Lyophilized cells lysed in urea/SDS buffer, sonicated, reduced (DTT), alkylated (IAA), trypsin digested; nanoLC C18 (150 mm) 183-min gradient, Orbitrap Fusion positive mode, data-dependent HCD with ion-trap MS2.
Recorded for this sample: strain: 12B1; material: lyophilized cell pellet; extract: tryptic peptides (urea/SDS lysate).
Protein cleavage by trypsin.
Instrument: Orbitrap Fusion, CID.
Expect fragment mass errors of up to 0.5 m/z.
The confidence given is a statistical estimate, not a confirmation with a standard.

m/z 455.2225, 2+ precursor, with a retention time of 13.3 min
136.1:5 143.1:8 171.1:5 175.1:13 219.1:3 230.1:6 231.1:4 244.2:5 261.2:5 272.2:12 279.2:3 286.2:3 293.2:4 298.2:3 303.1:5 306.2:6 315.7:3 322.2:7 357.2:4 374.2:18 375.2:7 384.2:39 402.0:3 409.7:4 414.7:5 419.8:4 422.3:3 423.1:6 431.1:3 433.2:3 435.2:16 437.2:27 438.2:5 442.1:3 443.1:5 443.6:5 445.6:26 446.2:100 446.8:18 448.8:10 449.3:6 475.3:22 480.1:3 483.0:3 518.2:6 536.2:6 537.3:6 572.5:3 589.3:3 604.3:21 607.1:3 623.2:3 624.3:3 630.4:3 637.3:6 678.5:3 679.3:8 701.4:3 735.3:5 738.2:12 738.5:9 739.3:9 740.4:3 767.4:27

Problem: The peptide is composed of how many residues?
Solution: Length: 8 residues.

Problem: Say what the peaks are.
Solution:
y1	175.1
y2	303.1
y3	374.2
y4	475.3
y5	604.3
y6	767.4
y6(2+)	384.2
b2	143.1
b3	306.2
b4	435.2
b5	536.2
b7	735.3
y2-NH3	286.2
y3-NH3	357.2
b5-H2O	518.2
b6-H2O	589.3
precursor-H2O(2+)	446.2
Y immonium	136.1

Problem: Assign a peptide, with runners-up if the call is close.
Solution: AAYETAQR (almost certain)

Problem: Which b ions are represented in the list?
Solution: b2, b3, b4, b5 and b7.